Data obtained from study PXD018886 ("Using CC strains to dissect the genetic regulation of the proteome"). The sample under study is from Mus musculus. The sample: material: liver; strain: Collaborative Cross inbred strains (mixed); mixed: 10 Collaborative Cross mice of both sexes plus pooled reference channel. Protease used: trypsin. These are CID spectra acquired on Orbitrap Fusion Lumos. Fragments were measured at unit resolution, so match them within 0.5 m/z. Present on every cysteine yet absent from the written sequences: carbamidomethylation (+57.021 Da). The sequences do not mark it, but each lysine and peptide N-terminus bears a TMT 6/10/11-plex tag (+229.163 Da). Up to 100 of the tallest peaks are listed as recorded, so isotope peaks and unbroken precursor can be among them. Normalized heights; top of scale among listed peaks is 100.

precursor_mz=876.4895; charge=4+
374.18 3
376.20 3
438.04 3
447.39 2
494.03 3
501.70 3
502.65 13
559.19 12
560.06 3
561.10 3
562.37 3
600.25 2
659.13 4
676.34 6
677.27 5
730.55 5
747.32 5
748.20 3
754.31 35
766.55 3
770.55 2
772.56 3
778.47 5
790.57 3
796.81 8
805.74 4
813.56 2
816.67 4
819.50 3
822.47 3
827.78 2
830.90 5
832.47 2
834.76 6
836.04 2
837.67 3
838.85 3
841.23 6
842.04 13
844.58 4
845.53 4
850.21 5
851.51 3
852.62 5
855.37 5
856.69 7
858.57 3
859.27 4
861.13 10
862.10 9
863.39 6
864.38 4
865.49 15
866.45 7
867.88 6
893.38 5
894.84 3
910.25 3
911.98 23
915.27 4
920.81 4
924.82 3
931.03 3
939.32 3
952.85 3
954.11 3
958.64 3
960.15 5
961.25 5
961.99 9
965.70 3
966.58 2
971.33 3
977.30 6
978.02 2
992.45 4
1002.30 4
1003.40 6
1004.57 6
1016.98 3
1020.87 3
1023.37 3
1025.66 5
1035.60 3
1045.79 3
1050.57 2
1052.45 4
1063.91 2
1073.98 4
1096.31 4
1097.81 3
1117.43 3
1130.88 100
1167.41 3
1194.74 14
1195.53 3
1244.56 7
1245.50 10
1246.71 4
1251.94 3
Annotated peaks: 911.98 y17^2+, 502.65 b7^2+, 559.19 b8^2+, 1244.56 b9, 676.34 b4, 1003.40 b7, 747.32 b5, 778.47 y7, 748.20 b5 13C
Putative peptide: LFADAQQLQPLQVYQAPLSLATVPHQALGR
P(correct): 65%
Other candidates: something else (35%)